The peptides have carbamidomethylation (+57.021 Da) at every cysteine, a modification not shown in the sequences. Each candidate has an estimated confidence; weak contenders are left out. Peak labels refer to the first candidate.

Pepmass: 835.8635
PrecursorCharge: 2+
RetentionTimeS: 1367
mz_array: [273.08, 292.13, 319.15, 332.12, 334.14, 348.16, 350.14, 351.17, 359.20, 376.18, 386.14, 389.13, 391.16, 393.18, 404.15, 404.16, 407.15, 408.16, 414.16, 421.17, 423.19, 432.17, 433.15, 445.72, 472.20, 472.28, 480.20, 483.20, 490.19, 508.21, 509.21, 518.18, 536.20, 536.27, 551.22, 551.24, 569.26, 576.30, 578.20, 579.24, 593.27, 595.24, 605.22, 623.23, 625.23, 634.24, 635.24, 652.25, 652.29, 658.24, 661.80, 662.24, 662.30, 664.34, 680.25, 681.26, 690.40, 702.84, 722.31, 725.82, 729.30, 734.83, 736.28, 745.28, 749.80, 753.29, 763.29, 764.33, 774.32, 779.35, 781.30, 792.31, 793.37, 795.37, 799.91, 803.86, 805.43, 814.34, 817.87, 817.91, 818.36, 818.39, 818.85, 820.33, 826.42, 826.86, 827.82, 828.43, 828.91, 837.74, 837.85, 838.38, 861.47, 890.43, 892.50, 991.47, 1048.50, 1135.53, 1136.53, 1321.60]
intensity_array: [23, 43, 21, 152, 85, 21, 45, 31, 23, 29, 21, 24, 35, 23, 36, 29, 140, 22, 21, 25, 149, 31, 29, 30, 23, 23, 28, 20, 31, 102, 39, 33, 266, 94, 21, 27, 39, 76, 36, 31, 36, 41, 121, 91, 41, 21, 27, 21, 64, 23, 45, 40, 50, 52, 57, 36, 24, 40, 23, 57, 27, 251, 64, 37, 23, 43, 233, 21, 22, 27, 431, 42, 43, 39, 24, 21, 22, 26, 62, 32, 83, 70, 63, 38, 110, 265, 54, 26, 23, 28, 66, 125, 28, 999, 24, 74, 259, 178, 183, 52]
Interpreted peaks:
| m/z | ion |
|---|---|
| 423.19 | y3 |
| 536.27 | y4 |
| 664.34 | y5 |
| 793.37 | y6 |
| 890.43 | y7 |
| 445.72 | y7^2 |
| 991.47 | y8 |
| 1048.50 | y9 |
| 1135.53 | y10 |
| 1321.60 | y12 |
| 734.83 | y13^2 |
| 350.14 | b3 |
| 407.15 | b4 |
| 536.20 | b5 |
| 623.23 | b6 |
| 680.25 | b7 |
| 781.30 | b8 |
| 472.28 | y4-CH4SO |
| 652.29 | y12-H2O^2 |
| 725.82 | y13-H2O^2 |
| 332.12 | b3-H2O |
| 518.18 | b5-H2O |
| 605.22 | b6-H2O |
| 662.24 | b7-H2O |
| 763.29 | b8-H2O |
| 595.24 | a6 |
| 803.86 | prec-CH4SO^2 |
| 826.86 | prec-H2O^2 |
| 292.13 | SFG internal |
| 334.14 | FGE internal |
| 1136.53 | y10 iso1 |
Shortlist:
1) DSFGESGTPEQLM[Oxidation]EK | 99%
Modified residues: oxidation on M13; Formula: C69H107N17O29S; Precursor error: -1.0 ppm; Explained intensity: 64%; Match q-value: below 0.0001; Observed mass: 1669.712 Da; Order taken from the database: D1-S2, M13-K15

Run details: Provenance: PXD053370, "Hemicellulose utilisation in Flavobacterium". organism=Flavobacterium sp. F52. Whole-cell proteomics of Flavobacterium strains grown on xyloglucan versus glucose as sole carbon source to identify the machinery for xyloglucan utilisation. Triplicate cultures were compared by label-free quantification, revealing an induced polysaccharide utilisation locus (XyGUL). Sample conditions: strain: DSM2064 (UW101); material: whole cells; medium: minimal A medium with glucose. The sample was digested using trypsin. Data acquired on Orbitrap Fusion.